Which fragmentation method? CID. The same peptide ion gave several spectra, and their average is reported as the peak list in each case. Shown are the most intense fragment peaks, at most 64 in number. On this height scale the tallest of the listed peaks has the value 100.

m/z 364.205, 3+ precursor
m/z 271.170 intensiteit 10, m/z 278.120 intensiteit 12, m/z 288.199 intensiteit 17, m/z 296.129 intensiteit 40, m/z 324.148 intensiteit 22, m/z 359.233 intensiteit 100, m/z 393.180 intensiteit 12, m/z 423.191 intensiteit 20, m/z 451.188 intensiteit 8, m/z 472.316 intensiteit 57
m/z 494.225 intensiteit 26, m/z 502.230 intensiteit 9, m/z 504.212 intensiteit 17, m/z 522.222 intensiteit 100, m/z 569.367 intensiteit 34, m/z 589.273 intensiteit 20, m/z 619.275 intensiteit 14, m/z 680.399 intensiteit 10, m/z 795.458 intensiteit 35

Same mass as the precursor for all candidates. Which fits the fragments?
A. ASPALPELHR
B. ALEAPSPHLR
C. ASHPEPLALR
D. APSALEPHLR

ASHPEPLALR, option C.

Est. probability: 0.99
Matched peaks:
- y2-NH3, 271.170
- b3-H2O, 278.120
- y2, 288.199
- b3, 296.129
- internal-PEP, 324.148
- y3, 359.233
- b4, 393.180
- internal-SHPE, 451.188
- y4, 472.316
- a5, 494.225
- b5-H2O, 504.212
- b5, 522.222
- y5, 569.367
- b6, 619.275
- y6-H2O, 680.399
- y7, 795.458